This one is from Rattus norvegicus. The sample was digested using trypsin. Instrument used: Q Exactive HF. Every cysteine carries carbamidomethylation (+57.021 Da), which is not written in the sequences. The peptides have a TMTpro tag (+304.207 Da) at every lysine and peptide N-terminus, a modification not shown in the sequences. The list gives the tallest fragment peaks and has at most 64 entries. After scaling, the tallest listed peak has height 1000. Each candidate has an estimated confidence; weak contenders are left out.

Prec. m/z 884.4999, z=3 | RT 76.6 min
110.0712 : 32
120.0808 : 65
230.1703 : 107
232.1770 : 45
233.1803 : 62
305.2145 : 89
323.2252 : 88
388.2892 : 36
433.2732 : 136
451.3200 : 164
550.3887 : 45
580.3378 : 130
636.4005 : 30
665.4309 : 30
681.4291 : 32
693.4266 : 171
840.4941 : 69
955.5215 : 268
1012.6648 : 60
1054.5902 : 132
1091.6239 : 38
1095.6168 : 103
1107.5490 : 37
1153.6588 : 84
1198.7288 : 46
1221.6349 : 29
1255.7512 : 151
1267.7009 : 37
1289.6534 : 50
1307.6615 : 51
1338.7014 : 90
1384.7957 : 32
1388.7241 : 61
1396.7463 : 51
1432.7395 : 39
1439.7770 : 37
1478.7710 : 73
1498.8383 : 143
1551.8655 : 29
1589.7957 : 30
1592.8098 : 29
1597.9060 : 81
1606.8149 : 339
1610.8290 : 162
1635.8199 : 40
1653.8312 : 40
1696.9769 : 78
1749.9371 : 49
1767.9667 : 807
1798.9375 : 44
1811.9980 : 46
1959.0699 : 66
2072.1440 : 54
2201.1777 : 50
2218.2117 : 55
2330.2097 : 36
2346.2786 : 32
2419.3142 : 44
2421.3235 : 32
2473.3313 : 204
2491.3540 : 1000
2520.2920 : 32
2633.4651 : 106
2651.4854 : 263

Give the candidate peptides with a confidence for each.
QFIFDVVNEGGEKEK, probability 0.99

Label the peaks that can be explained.
120.0808 imm. F | 305.2145 whole tag | 433.2732 b1 | 451.3200 y1 | 580.3378 b2 | 665.4309 a3 | 693.4266 b3 | 840.4941 b4 | 955.5215 b5 | 1012.6648 y3 | 1054.5902 b6 | 1153.6588 b7 | 1198.7288 y5 | 1255.7512 y6 | 1267.7009 b8 | 1384.7957 y7 | 1396.7463 b9 | 1498.8383 y8 | 1597.9060 y9 | 1696.9769 y10 | 1811.9980 y11 | 1959.0699 y12 | 2072.1440 b13 | 2201.1777 b14 | 2651.4854 prec

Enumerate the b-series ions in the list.
b1, b2, b3, b4, b5, b6, b7, b8, b9, b13 and b14.

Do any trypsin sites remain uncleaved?
1, namely after K13.

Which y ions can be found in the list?
y1, y3, y5, y6, y7, y8, y9, y10, y11 and y12.